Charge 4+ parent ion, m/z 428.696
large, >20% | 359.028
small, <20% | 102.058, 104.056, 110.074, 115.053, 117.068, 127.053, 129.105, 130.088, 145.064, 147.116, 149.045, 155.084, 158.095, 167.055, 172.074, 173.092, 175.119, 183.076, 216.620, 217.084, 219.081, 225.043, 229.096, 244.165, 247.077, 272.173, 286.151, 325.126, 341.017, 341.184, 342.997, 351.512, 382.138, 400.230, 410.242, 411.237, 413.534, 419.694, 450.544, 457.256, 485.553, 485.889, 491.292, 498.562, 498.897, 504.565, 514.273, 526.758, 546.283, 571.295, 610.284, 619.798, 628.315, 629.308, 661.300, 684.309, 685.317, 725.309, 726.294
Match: EAGSEADHEGTHSTKR
Confidence: likely
Measured neutral mass: 1710.755 Da
Peaks accounted for:
imm H	110.074
y1-NH3+	158.095
a2+	173.092
y1+	175.119
b2-H2O+	183.076
y9+++	351.512
y11+++	413.534
y13+++	485.553
y13+++ isotope	485.889
y4+	491.292
y14+++	504.565
y9++	526.758
y11++	619.798
y12++	684.309

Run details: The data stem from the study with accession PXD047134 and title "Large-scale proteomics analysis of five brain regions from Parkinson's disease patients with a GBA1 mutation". Species: Homo sapiens. Conditions of this sample: material: brain tissue; clinical group: idiopathic Parkinson's disease. The proteins underwent trypsin digestion. Acquisition details: instrument Q Exactive HF, fragmentation HCD.